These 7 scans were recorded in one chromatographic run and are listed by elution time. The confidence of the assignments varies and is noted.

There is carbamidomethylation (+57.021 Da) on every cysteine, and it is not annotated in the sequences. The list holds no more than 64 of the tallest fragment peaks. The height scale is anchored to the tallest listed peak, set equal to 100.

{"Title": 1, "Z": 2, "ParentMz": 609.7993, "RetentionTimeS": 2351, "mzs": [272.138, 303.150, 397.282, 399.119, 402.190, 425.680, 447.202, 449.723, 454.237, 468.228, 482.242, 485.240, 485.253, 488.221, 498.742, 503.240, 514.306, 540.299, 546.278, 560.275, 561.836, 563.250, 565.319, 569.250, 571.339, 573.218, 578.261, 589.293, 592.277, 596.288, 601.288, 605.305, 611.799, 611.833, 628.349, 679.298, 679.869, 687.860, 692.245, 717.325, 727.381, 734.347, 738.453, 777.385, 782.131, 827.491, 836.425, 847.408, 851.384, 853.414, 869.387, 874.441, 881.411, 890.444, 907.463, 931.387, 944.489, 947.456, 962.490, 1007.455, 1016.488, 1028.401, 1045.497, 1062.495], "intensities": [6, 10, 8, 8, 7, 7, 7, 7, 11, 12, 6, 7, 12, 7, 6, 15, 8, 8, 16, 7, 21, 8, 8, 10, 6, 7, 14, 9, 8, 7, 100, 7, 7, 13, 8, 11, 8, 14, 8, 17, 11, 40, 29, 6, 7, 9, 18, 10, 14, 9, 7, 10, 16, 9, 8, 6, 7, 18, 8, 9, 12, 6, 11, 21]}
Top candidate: RDGYLEFYR
Certainty: 0.95
Elemental formula: C56H79N15O16; Calculated mass: 1217.5829 Da; Neutral mass: 1217.584 Da
Matched peaks: 272.138 [b2], 303.150 [b5++], 468.228 [y3-NH3], 485.253 [y3], 596.288 [y4-H2O], 601.288 [p-NH3++], 605.305 [b5], 717.325 [b6-NH3], 727.381 [y5], 734.347 [b6], 881.411 [b7], 890.444 [y6], 947.456 [y7], 1062.495 [y8]

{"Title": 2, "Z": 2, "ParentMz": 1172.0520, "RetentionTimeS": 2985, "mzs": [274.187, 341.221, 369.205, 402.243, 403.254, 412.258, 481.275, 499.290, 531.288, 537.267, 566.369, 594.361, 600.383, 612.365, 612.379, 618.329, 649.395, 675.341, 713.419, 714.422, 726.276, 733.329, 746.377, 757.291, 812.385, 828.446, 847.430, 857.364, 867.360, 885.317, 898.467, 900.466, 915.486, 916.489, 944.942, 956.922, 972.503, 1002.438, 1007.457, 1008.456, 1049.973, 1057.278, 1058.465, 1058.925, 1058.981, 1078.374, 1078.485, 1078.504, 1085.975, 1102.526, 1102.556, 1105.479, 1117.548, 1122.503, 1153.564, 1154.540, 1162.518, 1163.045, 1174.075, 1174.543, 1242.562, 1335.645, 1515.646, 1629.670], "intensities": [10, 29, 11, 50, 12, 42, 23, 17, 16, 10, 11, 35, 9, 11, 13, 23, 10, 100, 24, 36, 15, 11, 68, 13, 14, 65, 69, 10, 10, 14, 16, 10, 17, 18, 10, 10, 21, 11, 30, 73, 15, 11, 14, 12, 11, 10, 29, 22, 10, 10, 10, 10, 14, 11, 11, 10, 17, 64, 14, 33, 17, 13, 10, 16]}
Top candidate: no peptide assigned
Neutral mass: 2342.089 Da

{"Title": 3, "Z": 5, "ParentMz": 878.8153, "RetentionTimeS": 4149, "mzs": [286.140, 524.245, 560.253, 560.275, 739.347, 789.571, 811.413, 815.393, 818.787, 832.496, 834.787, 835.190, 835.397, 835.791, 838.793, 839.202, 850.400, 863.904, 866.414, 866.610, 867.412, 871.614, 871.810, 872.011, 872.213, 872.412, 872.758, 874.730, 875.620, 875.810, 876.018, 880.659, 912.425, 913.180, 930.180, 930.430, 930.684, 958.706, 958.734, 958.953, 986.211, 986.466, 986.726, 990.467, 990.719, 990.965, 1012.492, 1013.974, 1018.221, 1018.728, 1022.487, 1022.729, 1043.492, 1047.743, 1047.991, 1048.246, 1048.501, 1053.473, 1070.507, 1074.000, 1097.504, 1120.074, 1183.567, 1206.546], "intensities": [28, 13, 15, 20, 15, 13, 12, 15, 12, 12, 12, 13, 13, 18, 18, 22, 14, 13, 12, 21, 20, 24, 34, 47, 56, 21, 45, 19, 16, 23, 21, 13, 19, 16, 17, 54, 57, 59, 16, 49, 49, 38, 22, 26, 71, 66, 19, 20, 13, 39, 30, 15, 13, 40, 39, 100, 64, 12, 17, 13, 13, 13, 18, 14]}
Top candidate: no peptide assigned
Neutral mass: 4389.040 Da

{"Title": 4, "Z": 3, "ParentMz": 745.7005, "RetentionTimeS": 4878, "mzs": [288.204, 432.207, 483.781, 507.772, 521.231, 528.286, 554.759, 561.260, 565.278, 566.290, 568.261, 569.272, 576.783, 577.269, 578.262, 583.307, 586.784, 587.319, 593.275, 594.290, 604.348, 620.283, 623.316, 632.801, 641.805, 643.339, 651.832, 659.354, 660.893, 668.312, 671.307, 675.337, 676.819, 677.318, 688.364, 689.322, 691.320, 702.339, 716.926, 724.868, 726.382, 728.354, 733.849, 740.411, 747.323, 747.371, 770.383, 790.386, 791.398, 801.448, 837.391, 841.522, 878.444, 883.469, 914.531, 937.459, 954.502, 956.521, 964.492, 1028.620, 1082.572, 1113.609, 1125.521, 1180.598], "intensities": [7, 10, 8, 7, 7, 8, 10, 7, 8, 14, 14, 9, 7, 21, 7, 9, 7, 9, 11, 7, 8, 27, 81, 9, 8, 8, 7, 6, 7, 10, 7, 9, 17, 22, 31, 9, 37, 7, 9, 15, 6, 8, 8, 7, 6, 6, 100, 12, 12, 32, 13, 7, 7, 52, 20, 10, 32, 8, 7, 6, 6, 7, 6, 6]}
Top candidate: QWDYPFTNTQALFGYDIR
Certainty: 0.90
Elemental formula: C105H143N25O30; Calculated mass: 2234.0433 Da; Neutral mass: 2234.080 Da
Matched peaks: 288.204 [y2], 566.290 [y4], 583.307 [y10-H2O++], 623.316 [y5], 689.322 [int PFTNTQ], 770.383 [y6], 883.469 [y7], 954.502 [y8], 1082.572 [y9]

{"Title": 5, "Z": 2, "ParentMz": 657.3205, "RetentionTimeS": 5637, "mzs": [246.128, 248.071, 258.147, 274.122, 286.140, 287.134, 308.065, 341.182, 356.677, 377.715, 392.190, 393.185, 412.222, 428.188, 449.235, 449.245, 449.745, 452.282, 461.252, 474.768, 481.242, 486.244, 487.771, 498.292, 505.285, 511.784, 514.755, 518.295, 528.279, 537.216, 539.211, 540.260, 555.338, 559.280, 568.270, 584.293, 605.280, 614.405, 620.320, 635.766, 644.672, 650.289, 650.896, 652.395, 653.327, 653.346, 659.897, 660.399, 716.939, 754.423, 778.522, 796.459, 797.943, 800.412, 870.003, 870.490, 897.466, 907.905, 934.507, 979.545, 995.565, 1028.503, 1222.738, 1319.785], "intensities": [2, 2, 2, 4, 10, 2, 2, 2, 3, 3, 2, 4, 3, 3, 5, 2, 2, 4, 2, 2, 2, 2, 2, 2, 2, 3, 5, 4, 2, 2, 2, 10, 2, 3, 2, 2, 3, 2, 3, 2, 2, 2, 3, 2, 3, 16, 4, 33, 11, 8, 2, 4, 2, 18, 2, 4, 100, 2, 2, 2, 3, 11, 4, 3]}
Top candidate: DGLMPFIFSMR
Certainty: 0.95
Elemental formula: C60H92N14O15S2; Calculated mass: 1312.6308 Da; Neutral mass: 1312.626 Da
Matched peaks: 258.147 [a3], 286.140 [b3], 393.185 [y3], 449.235 [y7++], 514.755 [y8++], 540.260 [y4], 653.346 [y5], 800.412 [y6], 897.466 [y7], 1028.503 [y8]
Looks chimeric with: TGAFCLPILQIVHETLR, charge 3, m/z 656.69; its peaks: 518.295 [y4], 537.216 [b5], 754.423 [y6], 995.565 [y8]

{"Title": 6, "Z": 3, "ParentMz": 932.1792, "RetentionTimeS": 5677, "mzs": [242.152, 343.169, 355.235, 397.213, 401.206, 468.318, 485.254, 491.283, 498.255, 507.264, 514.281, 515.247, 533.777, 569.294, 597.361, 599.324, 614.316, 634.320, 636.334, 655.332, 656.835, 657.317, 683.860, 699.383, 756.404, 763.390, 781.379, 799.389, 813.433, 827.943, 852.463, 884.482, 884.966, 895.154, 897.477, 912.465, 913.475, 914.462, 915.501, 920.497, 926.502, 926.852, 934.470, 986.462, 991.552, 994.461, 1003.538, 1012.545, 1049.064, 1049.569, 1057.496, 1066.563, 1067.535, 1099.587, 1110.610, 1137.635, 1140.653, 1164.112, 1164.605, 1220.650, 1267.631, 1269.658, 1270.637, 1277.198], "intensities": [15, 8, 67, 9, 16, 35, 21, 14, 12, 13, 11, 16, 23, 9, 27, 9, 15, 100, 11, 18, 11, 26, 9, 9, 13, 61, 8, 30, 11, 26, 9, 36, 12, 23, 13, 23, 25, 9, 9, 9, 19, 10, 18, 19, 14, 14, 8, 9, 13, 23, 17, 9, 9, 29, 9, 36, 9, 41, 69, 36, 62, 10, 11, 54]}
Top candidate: none found
Neutral mass: 2793.516 Da

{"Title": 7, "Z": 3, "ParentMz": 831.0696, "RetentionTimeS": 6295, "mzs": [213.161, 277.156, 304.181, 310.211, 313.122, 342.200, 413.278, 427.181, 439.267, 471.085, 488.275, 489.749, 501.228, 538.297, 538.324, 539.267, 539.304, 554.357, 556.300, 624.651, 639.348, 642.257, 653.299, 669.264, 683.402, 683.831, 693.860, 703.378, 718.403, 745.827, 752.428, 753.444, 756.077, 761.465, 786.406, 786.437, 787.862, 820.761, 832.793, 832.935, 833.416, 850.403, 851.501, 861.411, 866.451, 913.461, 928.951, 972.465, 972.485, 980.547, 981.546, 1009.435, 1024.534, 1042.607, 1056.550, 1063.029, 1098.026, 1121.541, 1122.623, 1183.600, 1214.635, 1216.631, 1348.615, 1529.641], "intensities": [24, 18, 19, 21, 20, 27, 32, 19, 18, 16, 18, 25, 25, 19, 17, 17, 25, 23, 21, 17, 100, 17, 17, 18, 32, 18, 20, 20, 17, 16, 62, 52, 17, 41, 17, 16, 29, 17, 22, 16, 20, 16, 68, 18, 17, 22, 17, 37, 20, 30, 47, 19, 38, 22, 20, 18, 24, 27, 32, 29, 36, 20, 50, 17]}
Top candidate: not identified
Neutral mass: 2490.187 Da

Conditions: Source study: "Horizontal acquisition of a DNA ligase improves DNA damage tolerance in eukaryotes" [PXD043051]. Biological source: Adineta vaga. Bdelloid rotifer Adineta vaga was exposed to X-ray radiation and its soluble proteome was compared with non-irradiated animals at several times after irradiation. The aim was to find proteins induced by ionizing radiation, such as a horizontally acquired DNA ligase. Recorded for this sample: material: whole animal soluble protein extract. The digestion used trypsin. Data acquired on timsTOF Pro.